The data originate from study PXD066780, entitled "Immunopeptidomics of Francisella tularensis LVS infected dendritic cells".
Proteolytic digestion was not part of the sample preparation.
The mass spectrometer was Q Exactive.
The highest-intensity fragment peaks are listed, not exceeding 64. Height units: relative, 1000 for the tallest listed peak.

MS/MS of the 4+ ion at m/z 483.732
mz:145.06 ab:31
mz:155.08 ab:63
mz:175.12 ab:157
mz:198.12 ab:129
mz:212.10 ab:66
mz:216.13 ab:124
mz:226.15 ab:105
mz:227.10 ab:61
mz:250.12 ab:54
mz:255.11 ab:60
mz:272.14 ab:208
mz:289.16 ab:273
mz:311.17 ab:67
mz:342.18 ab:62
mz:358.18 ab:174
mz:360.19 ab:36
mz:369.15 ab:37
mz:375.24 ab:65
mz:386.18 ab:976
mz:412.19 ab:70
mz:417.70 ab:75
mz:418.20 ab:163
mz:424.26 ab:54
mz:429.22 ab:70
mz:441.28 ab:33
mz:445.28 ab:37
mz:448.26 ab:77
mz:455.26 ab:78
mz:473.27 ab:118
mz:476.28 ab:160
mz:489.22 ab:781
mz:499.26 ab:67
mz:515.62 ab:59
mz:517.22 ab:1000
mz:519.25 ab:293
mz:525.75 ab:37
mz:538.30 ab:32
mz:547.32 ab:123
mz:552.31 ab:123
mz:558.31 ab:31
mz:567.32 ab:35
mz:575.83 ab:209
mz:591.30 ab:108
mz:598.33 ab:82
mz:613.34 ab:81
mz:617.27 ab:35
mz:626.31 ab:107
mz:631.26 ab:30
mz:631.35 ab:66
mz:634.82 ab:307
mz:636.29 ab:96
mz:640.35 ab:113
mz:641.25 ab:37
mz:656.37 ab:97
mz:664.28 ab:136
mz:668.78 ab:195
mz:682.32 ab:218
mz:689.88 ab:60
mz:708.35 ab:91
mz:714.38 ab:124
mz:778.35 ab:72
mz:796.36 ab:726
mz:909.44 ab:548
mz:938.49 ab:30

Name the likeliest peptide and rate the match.
RDNMFSGSKINYTENR
Confidence: 0.99

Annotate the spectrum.
517.22 b4, 386.18 b3, 489.22 a4, 796.36 y6, 909.44 y7, 634.82 y11^2, 519.25 y4, 289.16 y2, 682.32 y5, 272.14 b2, 358.18 a3, 418.20 y3, 175.12 y1, 664.28 b5, 198.12 internal SK-H2O, 216.13 internal SK, 591.30 y10^2, 626.31 y11-NH3^2, 636.29 a5, 708.35 y12^2, 778.35 y6-H2O, 255.11 b2-NH3, 369.15 b3-NH3, 360.19 internal SGSK, 145.06 internal SG

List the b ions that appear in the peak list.
b2, b3, b4 and b5.

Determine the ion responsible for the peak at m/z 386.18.
The ion b3 gives the peak at m/z 386.18; it corresponds to the first 3 residues (RDN), charge 1+.